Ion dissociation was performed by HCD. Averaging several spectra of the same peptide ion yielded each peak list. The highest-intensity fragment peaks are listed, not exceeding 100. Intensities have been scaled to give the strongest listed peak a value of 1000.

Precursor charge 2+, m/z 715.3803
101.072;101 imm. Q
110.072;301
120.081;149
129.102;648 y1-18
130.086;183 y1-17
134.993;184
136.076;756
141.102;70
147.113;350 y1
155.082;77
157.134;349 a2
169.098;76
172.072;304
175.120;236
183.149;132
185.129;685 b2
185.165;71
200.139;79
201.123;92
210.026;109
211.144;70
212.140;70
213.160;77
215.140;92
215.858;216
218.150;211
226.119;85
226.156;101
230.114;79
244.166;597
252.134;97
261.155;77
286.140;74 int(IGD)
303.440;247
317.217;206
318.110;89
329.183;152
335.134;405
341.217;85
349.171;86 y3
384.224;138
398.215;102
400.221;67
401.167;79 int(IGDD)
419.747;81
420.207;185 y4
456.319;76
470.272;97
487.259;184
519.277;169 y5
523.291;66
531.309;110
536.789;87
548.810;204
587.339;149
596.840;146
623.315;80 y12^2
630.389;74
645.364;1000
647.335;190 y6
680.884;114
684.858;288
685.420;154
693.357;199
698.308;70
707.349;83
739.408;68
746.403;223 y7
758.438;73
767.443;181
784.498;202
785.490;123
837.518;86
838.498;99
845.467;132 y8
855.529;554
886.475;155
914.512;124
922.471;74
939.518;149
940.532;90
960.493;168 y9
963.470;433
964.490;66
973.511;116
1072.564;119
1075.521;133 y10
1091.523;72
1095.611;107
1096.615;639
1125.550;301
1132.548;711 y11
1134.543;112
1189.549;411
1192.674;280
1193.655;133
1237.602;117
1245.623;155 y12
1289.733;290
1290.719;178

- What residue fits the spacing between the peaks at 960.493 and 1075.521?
  Observed difference: 115.028. Matching residue: aspartate (D). Residue mass: 115.027.

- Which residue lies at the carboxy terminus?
  Lysine (K)

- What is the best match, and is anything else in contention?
  1) IAIGDDVVQVASDK (99%)

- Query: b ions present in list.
  b2.

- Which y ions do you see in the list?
  y1, y3, y4, y5, y6, y7, y8, y9, y10, y11 and y12.

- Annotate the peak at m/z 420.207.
  m/z 420.207 is assigned as y4, that is, the last 4 residues (ASDK), charge 1+.